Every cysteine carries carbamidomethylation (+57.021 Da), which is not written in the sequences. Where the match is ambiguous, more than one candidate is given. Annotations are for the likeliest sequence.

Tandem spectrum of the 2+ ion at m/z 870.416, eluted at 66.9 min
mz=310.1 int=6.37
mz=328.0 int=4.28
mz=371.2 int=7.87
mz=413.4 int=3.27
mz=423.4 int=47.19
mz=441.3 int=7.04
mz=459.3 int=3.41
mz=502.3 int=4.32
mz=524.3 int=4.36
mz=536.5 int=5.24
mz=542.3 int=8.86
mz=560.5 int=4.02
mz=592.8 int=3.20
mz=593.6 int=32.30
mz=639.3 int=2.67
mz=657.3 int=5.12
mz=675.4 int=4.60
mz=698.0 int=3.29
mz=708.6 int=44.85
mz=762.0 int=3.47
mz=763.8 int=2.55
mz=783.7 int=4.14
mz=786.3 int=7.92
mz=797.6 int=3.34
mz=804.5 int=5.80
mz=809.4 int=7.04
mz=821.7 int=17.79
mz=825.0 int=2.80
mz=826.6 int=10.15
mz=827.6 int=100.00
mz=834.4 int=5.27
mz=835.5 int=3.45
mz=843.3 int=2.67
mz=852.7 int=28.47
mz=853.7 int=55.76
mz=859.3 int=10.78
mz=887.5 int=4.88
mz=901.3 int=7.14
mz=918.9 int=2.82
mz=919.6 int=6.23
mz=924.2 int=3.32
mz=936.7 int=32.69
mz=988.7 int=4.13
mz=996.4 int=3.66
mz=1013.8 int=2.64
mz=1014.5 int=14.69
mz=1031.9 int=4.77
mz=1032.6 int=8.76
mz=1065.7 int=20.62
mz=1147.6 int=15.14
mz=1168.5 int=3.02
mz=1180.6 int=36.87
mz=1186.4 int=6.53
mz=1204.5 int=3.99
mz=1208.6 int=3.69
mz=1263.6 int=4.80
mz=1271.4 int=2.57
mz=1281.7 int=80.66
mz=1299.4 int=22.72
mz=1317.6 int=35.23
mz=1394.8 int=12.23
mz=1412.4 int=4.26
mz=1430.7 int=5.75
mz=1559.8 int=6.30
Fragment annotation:
310.1: y2
423.4: y3
441.3: b4-H2O
459.3: b4
536.5: y4
542.3: b5-H2O
560.5: b5
593.6: y5
657.3: b6-H2O
675.4: b6
698.0: y12^2
708.6: y6
786.3: b7-H2O
821.7: y7
936.7: y8
1014.5: b9-H2O
1032.6: b9
1065.7: y9
1147.6: b10
1180.6: y10
1204.5: b11
1281.7: y11
1299.4: b12-H2O
1317.6: b12
1394.8: y12
1430.7: b13
1559.8: b14
Rank 1: ESEITDEDIDGILER[+6.0201] (confidence 0.99)
Chemical formula: C65[13C]6H116N18O32 | Intensity explained: 59% | Cleavages seen: 12 of 14 | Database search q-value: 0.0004 | Precursor neutral mass: 1738.817 Da | Order not fixed by the main ion series: E1-E3

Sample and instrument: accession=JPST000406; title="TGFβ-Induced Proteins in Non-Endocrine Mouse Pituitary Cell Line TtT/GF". The sample under study is from Mus musculus. Sample details: strain: TtT/GF; material: cultured cells; silac mix: vehicle (light) and SB431542 TGFβ receptor I inhibitor (heavy); fraction: fraction 21. Digestion enzyme: trypsin. For these measurements the instrument was LTQ Orbitrap. MS2 resolution: low (0.5 m/z tolerance).